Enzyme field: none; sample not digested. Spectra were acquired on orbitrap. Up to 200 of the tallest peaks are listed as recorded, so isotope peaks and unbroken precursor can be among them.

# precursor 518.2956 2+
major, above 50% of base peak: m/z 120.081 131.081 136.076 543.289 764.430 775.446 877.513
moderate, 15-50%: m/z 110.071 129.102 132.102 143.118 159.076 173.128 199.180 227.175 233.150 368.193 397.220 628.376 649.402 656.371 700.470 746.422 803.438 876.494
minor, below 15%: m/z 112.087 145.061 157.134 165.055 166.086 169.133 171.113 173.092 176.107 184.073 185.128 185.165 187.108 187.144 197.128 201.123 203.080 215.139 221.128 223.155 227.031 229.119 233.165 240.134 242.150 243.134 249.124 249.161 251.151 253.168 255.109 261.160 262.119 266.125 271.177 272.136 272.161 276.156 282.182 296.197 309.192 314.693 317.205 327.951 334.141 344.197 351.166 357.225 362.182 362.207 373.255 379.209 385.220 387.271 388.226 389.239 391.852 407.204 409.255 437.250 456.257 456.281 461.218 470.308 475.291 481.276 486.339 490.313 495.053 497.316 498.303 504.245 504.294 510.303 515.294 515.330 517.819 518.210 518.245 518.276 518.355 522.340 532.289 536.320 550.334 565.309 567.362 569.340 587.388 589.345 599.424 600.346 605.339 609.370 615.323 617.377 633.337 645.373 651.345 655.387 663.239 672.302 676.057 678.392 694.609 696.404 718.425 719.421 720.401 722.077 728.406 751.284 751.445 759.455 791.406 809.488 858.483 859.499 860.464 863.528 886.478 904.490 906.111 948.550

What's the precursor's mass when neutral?
(m/z − 1.00728) × 2 = 1034.577 Da.

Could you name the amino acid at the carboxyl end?
Residue: leucine or isoleucine (L/I).

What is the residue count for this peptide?
9 amino acid residues.

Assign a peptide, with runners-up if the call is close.
SAIDRIFTL
Posterior probability: 99%

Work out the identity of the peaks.
132.102 (y1) | 233.150 (y2) | 649.402 (y5) | 764.430 (y6) | 877.513 (y7) | 948.550 (y8) | 159.076 (b2) | 272.161 (b3) | 543.289 (b5) | 656.371 (b6) | 803.438 (b7) | 904.490 (b8) | 215.139 (y2-18) | 362.207 (y3-18) | 475.291 (y4-18) | 746.422 (y6-18) | 859.499 (y7-18) | 886.478 (b8-18) | 131.081 (a2) | 515.294 (a5) | 628.376 (a6) | 775.446 (a7) | 876.494 (a8) | 157.134 (internal AI-28) | 185.128 (internal AI) | 201.123 (internal ID-28) | 221.128 (internal FT-28) | 229.119 (internal ID) | 233.165 (internal IF-28) | 249.124 (internal FT) | 261.160 (internal IF) | 272.136 (internal DR) | 385.220 (internal IDR) | 456.257 (internal AIDR) | 498.303 (internal IDRI) | 532.289 (internal DRIF) | 112.087 (Imm-R-17) | 120.081 (Imm-F)
Looks chimeric with: ILLSVLHQL/2 at m/z 518.33, with 227.175 (b2) | 397.220 (y3) | 510.303 (y4) | 609.370 (y5) | 696.404 (y6) | 809.488 (y7)